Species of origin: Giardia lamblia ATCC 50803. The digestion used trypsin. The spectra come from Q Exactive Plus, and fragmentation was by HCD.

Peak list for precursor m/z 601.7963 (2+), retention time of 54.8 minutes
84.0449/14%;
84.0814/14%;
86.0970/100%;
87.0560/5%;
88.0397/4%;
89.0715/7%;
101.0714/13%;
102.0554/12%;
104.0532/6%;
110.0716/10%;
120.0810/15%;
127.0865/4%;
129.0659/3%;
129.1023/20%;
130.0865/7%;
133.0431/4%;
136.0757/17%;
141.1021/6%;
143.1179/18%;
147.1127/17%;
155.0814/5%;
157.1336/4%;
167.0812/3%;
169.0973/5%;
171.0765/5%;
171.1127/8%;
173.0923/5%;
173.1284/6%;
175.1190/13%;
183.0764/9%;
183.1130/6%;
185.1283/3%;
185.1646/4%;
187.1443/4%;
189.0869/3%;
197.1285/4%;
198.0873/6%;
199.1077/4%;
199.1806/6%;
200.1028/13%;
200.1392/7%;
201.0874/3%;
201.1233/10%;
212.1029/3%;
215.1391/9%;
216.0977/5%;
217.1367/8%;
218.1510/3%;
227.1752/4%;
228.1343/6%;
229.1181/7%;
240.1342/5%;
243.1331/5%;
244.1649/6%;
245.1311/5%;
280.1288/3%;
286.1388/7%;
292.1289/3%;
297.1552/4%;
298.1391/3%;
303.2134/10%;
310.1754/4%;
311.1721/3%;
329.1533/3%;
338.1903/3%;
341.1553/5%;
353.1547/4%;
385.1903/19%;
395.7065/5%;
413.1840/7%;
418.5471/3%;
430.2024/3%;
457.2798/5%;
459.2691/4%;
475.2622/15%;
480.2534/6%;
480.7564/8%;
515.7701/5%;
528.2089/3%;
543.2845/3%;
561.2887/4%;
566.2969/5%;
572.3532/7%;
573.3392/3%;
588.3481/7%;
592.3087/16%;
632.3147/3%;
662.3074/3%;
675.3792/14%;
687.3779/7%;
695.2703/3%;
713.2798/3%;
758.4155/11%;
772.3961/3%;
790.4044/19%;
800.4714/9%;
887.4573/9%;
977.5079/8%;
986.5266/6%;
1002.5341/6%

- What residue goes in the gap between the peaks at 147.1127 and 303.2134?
  Subtraction gives 156.1007, which matches the residue mass of arginine (R) (156.1011).

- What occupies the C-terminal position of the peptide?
  Lysine, written K.

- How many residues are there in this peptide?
  Number of residues: 11.

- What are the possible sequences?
  [-17.0265]-QMGIDSLGDRK
Confidence: almost certain, 99%

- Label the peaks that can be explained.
  - 147.1127: y1
- 303.2134: y2
- 475.2622: y4
- 588.3481: y5
- 675.3792: y6
- 338.1903: y6^2
- 790.4044: y7
- 395.7065: y7^2
- 480.7564: y9^2
- 413.1840: b4
- 528.2089: b5
- 129.1023: y1-18
- 130.0865: y1-17
- 772.3961: y7-18
- 84.0449: a1
- 385.1903: a4
- 286.1388: int(GID)
- 84.0814: imm. K-17
- 86.0970: imm. L/I
- 88.0397: imm. D
- 101.0714: imm. Q
- 104.0532: imm. M